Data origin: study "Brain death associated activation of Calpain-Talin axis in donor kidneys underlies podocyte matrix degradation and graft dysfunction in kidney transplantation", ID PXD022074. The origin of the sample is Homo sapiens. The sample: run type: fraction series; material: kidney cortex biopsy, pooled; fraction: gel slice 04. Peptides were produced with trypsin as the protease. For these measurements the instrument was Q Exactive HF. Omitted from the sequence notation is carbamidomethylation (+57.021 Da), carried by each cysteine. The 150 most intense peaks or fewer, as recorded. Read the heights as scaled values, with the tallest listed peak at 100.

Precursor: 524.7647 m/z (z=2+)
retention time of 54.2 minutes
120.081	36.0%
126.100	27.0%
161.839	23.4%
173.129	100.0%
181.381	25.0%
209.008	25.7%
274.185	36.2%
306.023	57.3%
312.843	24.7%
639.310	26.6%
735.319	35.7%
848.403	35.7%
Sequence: SLLCWDVR
Probability correct: 0.90
Modified residues: only the fixed ones; Formula: C46H73N13O13S; Calculated mass: 1047.5172 Da; Source protein: Telomerase protein component 1 (TEP1, Q99973); Position in protein: 2084-2091; Species: Homo sapiens; Measured neutral mass: 1047.515 Da; Order taken from the database: S1-L2, C4-D6, V7-R8
Matched peaks:
173.129 a2
274.185 y2
735.319 y5
848.403 y6